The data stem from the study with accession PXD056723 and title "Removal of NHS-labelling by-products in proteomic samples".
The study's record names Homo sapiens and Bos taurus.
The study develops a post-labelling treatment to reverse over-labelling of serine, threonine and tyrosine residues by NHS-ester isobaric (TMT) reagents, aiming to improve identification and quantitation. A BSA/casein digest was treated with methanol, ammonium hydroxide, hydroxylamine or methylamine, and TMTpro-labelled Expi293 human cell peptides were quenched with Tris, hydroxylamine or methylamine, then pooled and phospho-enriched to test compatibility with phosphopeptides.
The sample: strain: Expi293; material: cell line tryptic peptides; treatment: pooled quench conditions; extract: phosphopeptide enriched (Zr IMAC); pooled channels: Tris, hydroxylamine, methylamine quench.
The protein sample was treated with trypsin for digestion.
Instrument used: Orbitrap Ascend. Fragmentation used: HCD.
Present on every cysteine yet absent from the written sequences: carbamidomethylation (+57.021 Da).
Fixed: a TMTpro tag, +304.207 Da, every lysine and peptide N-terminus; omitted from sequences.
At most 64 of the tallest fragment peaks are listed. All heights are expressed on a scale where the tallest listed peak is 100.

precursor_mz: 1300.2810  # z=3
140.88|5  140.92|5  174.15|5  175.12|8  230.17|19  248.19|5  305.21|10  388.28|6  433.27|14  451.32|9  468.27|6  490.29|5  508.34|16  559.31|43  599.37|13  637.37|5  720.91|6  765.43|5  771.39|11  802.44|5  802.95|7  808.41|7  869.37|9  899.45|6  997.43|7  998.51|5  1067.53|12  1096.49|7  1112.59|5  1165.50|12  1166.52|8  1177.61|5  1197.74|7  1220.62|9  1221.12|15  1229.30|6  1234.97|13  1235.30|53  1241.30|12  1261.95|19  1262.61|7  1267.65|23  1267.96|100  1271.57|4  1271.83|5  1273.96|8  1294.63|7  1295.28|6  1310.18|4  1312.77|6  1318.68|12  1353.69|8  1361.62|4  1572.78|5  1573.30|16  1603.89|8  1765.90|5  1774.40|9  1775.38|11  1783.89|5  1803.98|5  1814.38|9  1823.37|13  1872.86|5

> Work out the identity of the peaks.
305.21 is tag ion, 433.27 is b1, 451.32 is y1, 490.29 is b2, 508.34 is y2, 559.31 is b3-H3PO4, 599.37 is y5^2, 637.37 is y3, 720.91 is y7^2, 765.43 is y4, 771.39 is b5-H3PO4, 802.44 is y8^2, 802.95 is y8^2+i, 869.37 is b5, 899.45 is b6-H3PO4, 997.43 is b6, 998.51 is b7-H3PO4, 1096.49 is b7, 1112.59 is y14^2, 1165.50 is b8-H3PO4, 1197.74 is y5, 1220.62 is y16^2, 1221.12 is y16^2+i, 1267.65 is p-H3PO4^3, 1294.63 is p-NH3^3, 1310.18 is y18-NH3^2, 1312.77 is y6, 1318.68 is y18^2, 1361.62 is b10-H3PO4, 1572.78 is y23-H3PO4^2, 1573.30 is y23-H3PO4^2+i, 1603.89 is y8, 1803.98 is y10

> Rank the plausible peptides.
1. QGS[+79.9663]PDQVS[+79.9663]PVSEMTSTSLYQDKQEGK: confident